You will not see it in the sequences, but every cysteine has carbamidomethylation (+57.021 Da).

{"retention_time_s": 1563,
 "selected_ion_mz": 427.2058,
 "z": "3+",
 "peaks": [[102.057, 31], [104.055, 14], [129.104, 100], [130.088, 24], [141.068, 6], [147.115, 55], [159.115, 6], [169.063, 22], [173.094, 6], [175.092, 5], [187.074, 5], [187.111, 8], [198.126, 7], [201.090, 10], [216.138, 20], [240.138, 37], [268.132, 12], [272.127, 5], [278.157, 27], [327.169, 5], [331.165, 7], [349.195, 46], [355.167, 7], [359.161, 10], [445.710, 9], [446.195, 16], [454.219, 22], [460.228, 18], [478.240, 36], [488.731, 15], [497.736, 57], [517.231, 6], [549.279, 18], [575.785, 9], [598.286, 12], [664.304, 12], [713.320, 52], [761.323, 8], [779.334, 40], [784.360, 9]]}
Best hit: EGVSKDDAEAMK
Assignment confidence: 99%
Mods: none
Theoretical neutral mass: 1278.5762 Da
Error: +15.1 ppm
Cleavages seen: 11 of 11
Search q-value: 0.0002
Organism: Carnobacterium divergens
Observed mass: 1278.596 Da
Stretches of unproven order: none
Ions assigned: y1 = 147.115, y2 = 278.157, y3 = 349.195, y4 = 478.240, y5 = 549.279, y6 = 664.304, y7 = 779.334, y8²⁺ = 454.219, y9²⁺ = 497.736, y11²⁺ = 575.785, b2 = 187.074, y1-H2O = 129.104, y1-NH3 = 130.088, y4-H2O = 460.228, y7-H2O = 761.323, y8-NH3²⁺ = 445.710, y9-H2O²⁺ = 488.731, b2-H2O = 169.063, b3-H2O = 268.132, b4-H2O = 355.167, b6-H2O = 598.286, b7-H2O = 713.320, b8-H2O = 784.360, a1 = 102.057, internal-VS-CO = 159.115, internal-AE-CO = 173.094, internal-VS = 187.111, internal-SK-H2O = 198.126, internal-AE = 201.090, internal-SK = 216.138, internal-AEA = 272.127, internal-SKD = 331.165, internal-KDD = 359.161, internal-SKDD = 446.195, M immonium = 104.055

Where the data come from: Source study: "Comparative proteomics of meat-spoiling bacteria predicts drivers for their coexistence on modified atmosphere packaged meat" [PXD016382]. Experimental condition: material: bacterial cells; medium: meat simulation medium; time: exponential growth phase. Protease: trypsin. How were the spectra acquired? On Q Exactive HF-X, using HCD.